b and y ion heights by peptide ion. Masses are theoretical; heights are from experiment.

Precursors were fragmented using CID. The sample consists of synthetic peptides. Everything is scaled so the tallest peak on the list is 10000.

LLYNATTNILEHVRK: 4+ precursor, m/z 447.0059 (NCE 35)
147.113 / 315 "y1"
227.175 / 2759 "b2"
261.161 / 320 "y6+++"
270.174 / 317 "y4++"
298.855 / 130 "y7+++"
303.214 / 85 "y2"
334.696 / 291 "y5++"
336.870 / 373 "y8+++"
370.552 / 2130 "y9+++"
390.239 / 865 "b3"
391.238 / 1798 "y6++"
402.282 / 424 "y3"
404.235 / 2183 "y10+++"
427.914 / 1189 "y11+++"
465.928 / 81 "y12+++"
504.282 / 1320 "b4"
504.801 / 3950 "y8++"
520.283 / 9580 "y13+++"
539.341 / 339 "y4"
546.970 / 1022 "b14+++"
555.325 / 10000 "y9++"
557.977 / 1991 "y14+++"
575.319 / 1721 "b5"
605.849 / 3496 "y10++"
641.367 / 992 "y11++"
668.384 / 129 "y5"
676.366 / 172 "b6"
692.367 / 136 "b12++"
698.389 / 296 "y12++"
777.414 / 97 "b7"
781.468 / 58 "y6"
836.462 / 12 "y14++"
891.457 / 109 "b8"
1004.541 / 27 "b9"

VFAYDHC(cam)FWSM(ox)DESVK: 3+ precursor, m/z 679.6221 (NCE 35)
246.181 / 343 "y2"
247.144 / 720 "b2"
318.181 / 227 "b3"
333.213 / 77 "y3"
362.663 / 47 "y6++"
367.169 / 28 "b6++"
406.179 / 211 "y7++"
447.184 / 69 "b7++"
462.256 / 113 "y4"
481.245 / 60 "b4"
499.218 / 349 "y8++"
520.718 / 181 "b8++"
572.753 / 47 "y9++"
577.283 / 241 "y5"
596.271 / 60 "b5"
613.758 / 752 "b9++"
652.768 / 192 "y10++"
657.274 / 118 "b10++"
721.297 / 248 "y11++"
724.318 / 252 "y6"
730.792 / 26 "b11++"
733.330 / 71 "b6"
778.811 / 431 "y12++"
788.305 / 105 "b12++"
811.350 / 1154 "y7"
852.827 / 157 "b13++"
860.343 / 1221 "y13++"
893.361 / 63 "b7"
895.861 / 10000 "y14++"
896.343 / 10000 "b14++"
945.877 / 584 "b15++"
969.395 / 1070 "y15++"
997.430 / 305 "y8"
1040.429 / 287 "b8"
1144.498 / 56 "y9"
1226.509 / 117 "b9"
1304.529 / 17 "y10"
1313.541 / 15 "b10"
1441.588 / 13 "y11"

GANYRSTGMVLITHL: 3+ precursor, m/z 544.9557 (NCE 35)
242.150 / 529 "y4++"
243.109 / 1104 "b3"
269.161 / 1080 "y2"
298.692 / 1084 "y5++"
325.156 / 169 "b6++"
348.226 / 1353 "y6++"
370.208 / 1631 "y3"
375.680 / 384 "b7++"
404.191 / 422 "b8++"
406.172 / 300 "b4"
442.257 / 1030 "y8++"
469.711 / 3638 "b9++"
483.293 / 5317 "y4"
492.781 / 1719 "y9++"
519.245 / 10000 "b10++"
536.297 / 7520 "y10++"
562.273 / 820 "b5"
575.787 / 4548 "b11++"
596.377 / 6157 "y5"
614.348 / 823 "y11++"
632.329 / 1268 "b12++"
649.305 / 322 "b6"
682.853 / 455 "b13++"
695.445 / 3250 "y6"
695.879 / 3250 "y12++"
750.353 / 696 "b7"
751.383 / 4302 "b14++"
752.901 / 3171 "y13++"
788.419 / 529 "y14++"
807.374 / 118 "b8"
826.486 / 389 "y7"
883.507 / 403 "y8"
938.415 / 899 "b9"
984.555 / 32 "y9"
1037.483 / 634 "b10"
1071.587 / 20 "y10"
1150.567 / 133 "b11"

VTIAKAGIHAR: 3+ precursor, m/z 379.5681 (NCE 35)
175.119 / 573 "y1"
192.111 / 166 "y3++"
201.123 / 2081 "b2"
246.156 / 207 "y2"
257.173 / 86 "b5++"
277.164 / 110 "y5++"
292.692 / 109 "b6++"
314.207 / 282 "b3"
321.203 / 423 "b7++"
383.215 / 75 "y3"
385.245 / 154 "b4"
412.248 / 3374 "y8++"
446.274 / 194 "b9++"
468.791 / 10000 "y9++"
481.793 / 204 "b10++"
496.299 / 63 "y4"
513.340 / 194 "b5"
519.314 / 6016 "y10++"
553.320 / 288 "y5"
584.377 / 116 "b6"
624.358 / 418 "y6"
641.398 / 33 "b7"
752.453 / 34 "y7"
754.482 / 77 "b8"
823.490 / 9 "y8"

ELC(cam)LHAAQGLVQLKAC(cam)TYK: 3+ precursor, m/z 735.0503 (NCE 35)
243.134 / 285 "b2"
286.131 / 37 "y4++"
310.176 / 510 "y2"
327.157 / 349 "b5++"
362.676 / 61 "b6++"
398.195 / 475 "b7++"
403.165 / 873 "b3"
411.224 / 507 "y3"
442.239 / 847 "y7++"
462.224 / 172 "b8++"
490.735 / 1183 "b9++"
506.268 / 1041 "y8++"
516.249 / 397 "b4"
547.277 / 1385 "b10++"
555.802 / 892 "y9++"
571.254 / 1335 "y4"
612.344 / 1547 "y10++"
640.855 / 1088 "y11++"
642.292 / 4578 "y5"
653.308 / 1342 "b5"
660.840 / 1418 "b12++"
704.884 / 1522 "y12++"
717.382 / 10000 "b13++"
740.403 / 1070 "y13++"
770.387 / 3115 "y6"
775.922 / 5620 "y14++"
781.430 / 649 "b14++"
795.382 / 721 "b7"
816.948 / 884 "b15++"
844.451 / 7666 "y15++"
883.471 / 2590 "y7"
896.964 / 435 "b16++"
900.993 / 1836 "y16++"
923.440 / 527 "b8"
947.487 / 808 "b17++"
981.008 / 3154 "y17++"
1011.529 / 2634 "y8"
1029.019 / 1434 "b18++"
1037.550 / 752 "y18++"
1093.546 / 1353 "b10"
1110.598 / 970 "y9"
1192.614 / 1098 "b11"
1223.682 / 307 "y10"
1280.703 / 134 "y11"
1320.673 / 604 "b12"
1433.757 / 283 "b13"

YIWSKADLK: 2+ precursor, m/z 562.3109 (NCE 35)
260.197 / 4658 "y2"
277.155 / 918 "b2"
287.682 / 9 "y5++"
331.198 / 8 "y6++"
375.203 / 121 "b6++"
375.224 / 121 "y3"
424.237 / 3250 "y7++"
446.261 / 423 "y4"
463.234 / 263 "b3"
480.779 / 603 "y8++"
489.258 / 8 "b8++"
550.266 / 238 "b4"
574.356 / 385 "y5"
661.388 / 1576 "y6"
678.361 / 168 "b5"
749.398 / 134 "b6"
847.467 / 6372 "y7"
864.425 / 10000 "b7"
960.551 / 87 "y8"
977.509 / 461 "b8"

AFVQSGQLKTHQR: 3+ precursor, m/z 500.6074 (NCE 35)
152.092 / 3 "y2++"
175.119 / 37 "y1"
219.113 / 1141 "b2"
271.146 / 29 "y4++"
303.178 / 47 "y2"
318.181 / 356 "b3"
335.193 / 102 "y5++"
391.735 / 68 "y6++"
440.236 / 67 "y3"
446.240 / 115 "b4"
455.764 / 50 "y7++"
480.269 / 103 "b9++"
484.275 / 849 "y8++"
527.791 / 1604 "y9++"
530.793 / 11 "b10++"
533.272 / 86 "b5"
541.284 / 131 "y4"
590.293 / 11 "b6"
591.821 / 2620 "y10++"
599.322 / 55 "b11++"
641.355 / 10000 "y11++"
663.352 / 25 "b12++"
669.379 / 28 "y5"
718.352 / 19 "b7"
782.463 / 16 "y6"
831.436 / 29 "b8"
910.522 / 1 "y7"
959.531 / 3 "b9"
967.543 / 3 "y8"
1054.575 / 5 "y9"
1060.579 / 1 "b10"

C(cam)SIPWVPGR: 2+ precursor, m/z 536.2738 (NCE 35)
175.119 / 159 "y1"
232.140 / 55 "y2"
248.070 / 521 "b2"
329.193 / 3237 "y3"
356.200 / 730 "y6++"
361.154 / 3284 "b3"
412.742 / 816 "y7++"
428.262 / 504 "y4"
456.259 / 27 "y8++"
458.207 / 219 "b4"
614.341 / 217 "y5"
644.286 / 199 "b5"
711.394 / 10000 "y6"
743.354 / 1863 "b6"
824.478 / 454 "y7"
840.407 / 57 "b7"
897.429 / 102 "b8"
911.510 / 25 "y8"